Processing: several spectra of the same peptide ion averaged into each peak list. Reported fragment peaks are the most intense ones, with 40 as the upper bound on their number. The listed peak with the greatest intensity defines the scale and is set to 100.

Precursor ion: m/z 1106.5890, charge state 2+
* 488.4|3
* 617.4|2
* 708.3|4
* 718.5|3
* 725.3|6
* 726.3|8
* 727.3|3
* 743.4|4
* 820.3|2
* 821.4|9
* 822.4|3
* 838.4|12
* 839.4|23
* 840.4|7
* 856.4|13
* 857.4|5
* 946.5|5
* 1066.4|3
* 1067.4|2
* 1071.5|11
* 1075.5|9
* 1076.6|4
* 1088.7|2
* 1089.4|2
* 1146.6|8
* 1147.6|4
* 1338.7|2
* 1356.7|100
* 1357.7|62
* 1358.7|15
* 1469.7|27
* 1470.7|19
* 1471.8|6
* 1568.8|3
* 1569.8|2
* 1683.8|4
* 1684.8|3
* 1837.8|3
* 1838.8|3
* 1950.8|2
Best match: TANLEDVLPLAEDLTEILSR (secure)
Molecular formula: C96H162N24O35
Calculated mass: 2211.1634 Da
Cleavages seen: 11 of 19
From protein: Vitamin D-binding protein (Gc, P04276)
Protein's organism: Rattus norvegicus
Annotation:
  488.4 y4
  617.4 y5
  718.5 y6
  725.3 b7-H2O
  726.3 b7-NH3
  727.3 b7-NH3 iso1
  743.4 b7
  838.4 b8-H2O
  839.4 b8-NH3
  840.4 b8-NH3 iso1
  856.4 b8
  857.4 b8 iso1
  946.5 y8
  1066.4 b10
  1067.4 b10 iso1
  1075.5 y9
  1076.6 y9 iso1
  1146.6 y10
  1147.6 y10 iso1
  1338.7 y12-H2O
  1356.7 y12
  1357.7 y12 iso1
  1469.7 y13
  1470.7 y13 iso1
  1568.8 y14
  1569.8 y14 iso1
  1683.8 y15
  1684.8 y15 iso1
  1837.8 b17
  1838.8 b17 iso1

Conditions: organism=Rattus norvegicus. Peptide fragmentation: CID. MS2 resolution: low (0.5 m/z tolerance).